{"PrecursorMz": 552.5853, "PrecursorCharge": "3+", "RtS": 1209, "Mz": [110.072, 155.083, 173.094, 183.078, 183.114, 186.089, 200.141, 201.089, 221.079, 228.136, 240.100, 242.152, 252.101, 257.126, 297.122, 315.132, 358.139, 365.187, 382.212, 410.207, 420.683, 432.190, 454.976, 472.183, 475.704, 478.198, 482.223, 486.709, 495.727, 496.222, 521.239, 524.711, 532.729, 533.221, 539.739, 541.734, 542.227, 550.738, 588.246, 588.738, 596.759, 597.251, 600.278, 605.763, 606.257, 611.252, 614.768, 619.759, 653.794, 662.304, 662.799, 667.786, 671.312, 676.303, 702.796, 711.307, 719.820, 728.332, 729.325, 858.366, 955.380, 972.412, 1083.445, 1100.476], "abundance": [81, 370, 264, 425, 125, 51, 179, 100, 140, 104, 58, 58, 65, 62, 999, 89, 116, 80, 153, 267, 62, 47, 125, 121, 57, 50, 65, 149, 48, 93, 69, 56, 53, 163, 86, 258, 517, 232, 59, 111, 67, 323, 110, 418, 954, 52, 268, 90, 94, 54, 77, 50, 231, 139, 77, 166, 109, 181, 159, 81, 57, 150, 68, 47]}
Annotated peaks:
y2 +SD: 221.079
y3 +H: 358.139
y4 +N: 472.183
y5 +K: 600.278
y6 +E: 729.325
y7 +E: 858.366
y8 +N: 972.412
y8 2+: 486.709
y9 +Q: 1100.476
y9 2+: 550.738
y10 2+ +Q: 614.768
y11 2+ +L: 671.312
y12 2+ +N: 728.332
b2 +EA: 201.089
b3 +N: 315.132
y6-H2O: 711.307
y7-H2O 2+: 420.683
y8-NH3: 955.380
y8-NH3 2+: 478.198
y9-NH3: 1083.445
y9-H2O 2+: 541.734
y9-NH3 2+: 542.227
y10-H2O 2+: 605.763
y10-NH3 2+: 606.257
y11-H2O 2+: 662.304
y11-NH3 2+: 662.799
y12-NH3 2+: 719.820
b2-H2O: 183.078
b3-H2O: 297.122
b4-H2O: 410.207
a2: 173.094
internal AN: 186.089
internal NL-CO: 200.141
internal NL: 228.136
internal LQ: 242.152
internal QQ: 257.126
imm(H): 110.072
Potential peptides:
* EANLQQNEEKNHSD [secure]
Molecular formula: C65H102N22O29
Precursor error: +9.5 ppm
Backbone bonds with an ion: 11 of 13
Species: Homo sapiens
Observed mass: 1654.734 Da
Residues whose order the peaks leave open: E1-A2, S13-D14

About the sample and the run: The sample material stems from Homo sapiens. Fragmentation was carried out by HCD.